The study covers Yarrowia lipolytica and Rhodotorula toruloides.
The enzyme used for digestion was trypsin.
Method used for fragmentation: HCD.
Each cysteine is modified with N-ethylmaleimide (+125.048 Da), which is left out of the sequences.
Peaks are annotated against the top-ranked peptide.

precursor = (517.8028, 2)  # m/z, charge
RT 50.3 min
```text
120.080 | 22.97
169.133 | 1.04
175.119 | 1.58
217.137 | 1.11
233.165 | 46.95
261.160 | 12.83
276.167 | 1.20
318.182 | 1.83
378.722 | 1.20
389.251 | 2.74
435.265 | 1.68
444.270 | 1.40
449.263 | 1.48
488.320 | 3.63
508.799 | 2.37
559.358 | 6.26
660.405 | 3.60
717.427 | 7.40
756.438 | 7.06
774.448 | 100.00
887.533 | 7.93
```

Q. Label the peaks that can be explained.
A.
* 774.448 = y8
* 233.165 = a2
* 120.080 = imm F
* 261.160 = b2
* 887.533 = y9
* 717.427 = y7
* 756.438 = y8-H2O
* 559.358 = y5
* 488.320 = y4
* 660.405 = y6
* 389.251 = y3
* 508.799 = precursor-H2O 2+
* 318.182 = b3
* 435.265 = y9-H2O 2+
* 175.119 = y1
* 444.270 = y9 2+
* 378.722 = y8-H2O 2+
* 276.167 = y2

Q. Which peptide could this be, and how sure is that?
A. FLGGTAVITR
Confidence: secure
Runners-up: none found

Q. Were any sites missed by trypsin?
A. The peptide contains none.

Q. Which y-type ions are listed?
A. y1, y2, y3, y4, y5, y6, y7, y8 and y9.